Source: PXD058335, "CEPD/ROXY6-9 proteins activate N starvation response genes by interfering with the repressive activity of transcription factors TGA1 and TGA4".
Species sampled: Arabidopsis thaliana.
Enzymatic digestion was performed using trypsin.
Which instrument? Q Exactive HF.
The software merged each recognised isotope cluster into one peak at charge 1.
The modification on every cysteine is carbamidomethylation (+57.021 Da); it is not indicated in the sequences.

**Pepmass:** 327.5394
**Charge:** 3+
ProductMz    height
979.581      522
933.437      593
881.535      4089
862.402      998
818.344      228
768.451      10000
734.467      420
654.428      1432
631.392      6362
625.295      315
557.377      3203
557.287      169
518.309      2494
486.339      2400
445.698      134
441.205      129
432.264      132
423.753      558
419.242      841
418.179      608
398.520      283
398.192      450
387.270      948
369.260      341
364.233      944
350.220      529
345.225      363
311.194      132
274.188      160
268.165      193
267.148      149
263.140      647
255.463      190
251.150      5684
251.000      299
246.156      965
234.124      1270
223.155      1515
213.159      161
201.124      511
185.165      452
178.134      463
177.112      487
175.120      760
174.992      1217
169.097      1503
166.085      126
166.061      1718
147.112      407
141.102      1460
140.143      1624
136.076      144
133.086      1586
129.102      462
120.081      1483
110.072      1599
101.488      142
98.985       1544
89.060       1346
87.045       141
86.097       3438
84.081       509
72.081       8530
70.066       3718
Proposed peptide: VLHLVRPF (0.50); alternatively VIHLVRPF (0.50)
Mass alone cannot separate the I and L versions.
Fragment ions (best match): 166.085 -> y1, 263.140 -> y2, 419.242 -> y3, 518.309 -> y4, 631.392 -> y5, 768.451 -> y6, 881.535 -> y7, 213.159 -> b2, 350.220 -> b3, 185.165 -> a2, 223.155 -> int LH-28, 251.150 -> int LH, 364.233 -> int LHL, 369.260 -> int LVR, 70.066 -> imm(P), 72.081 -> imm(V), 86.097 -> imm(L/I), 110.072 -> imm(H), 120.081 -> imm(F)